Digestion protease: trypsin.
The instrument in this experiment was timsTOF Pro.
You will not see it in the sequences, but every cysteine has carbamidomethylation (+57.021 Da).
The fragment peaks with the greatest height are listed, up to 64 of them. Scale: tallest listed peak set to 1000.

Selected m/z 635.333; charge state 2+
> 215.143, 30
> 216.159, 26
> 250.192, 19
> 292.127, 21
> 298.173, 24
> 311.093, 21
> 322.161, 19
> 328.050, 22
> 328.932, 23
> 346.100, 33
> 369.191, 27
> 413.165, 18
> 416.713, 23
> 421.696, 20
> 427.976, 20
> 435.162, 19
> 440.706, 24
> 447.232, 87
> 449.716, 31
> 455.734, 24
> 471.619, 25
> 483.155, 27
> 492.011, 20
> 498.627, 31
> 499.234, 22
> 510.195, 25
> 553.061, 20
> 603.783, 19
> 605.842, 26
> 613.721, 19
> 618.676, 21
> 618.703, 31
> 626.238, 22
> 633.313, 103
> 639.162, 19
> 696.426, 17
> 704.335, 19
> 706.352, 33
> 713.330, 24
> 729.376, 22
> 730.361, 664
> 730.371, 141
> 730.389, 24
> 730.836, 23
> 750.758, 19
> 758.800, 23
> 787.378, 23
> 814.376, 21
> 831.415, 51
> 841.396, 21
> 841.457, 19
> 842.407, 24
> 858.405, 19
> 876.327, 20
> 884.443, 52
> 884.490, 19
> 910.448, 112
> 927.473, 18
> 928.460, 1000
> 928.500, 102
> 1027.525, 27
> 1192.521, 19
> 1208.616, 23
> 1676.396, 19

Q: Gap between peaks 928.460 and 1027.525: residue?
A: Gap of 99.065 observed, consistent with residue mass 99.068 for valine (V).

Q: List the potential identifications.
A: ELVPTPWNSAR
ID confidence: high, 99%

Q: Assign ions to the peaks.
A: 447.232 -> y4, 633.313 -> y5, 730.361 -> y6, 831.415 -> y7, 928.460 -> y8, 1027.525 -> y9, 713.330 -> y6-NH3, 814.376 -> y7-NH3, 910.448 -> y8-H2O, 455.734 -> y8-H2O 2+, 499.234 -> int. TPWN

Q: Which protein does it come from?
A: Macrophage stimulating 1 (mst1, A0A8D0A2A7, Sander lucioperca), residues 89 to 99.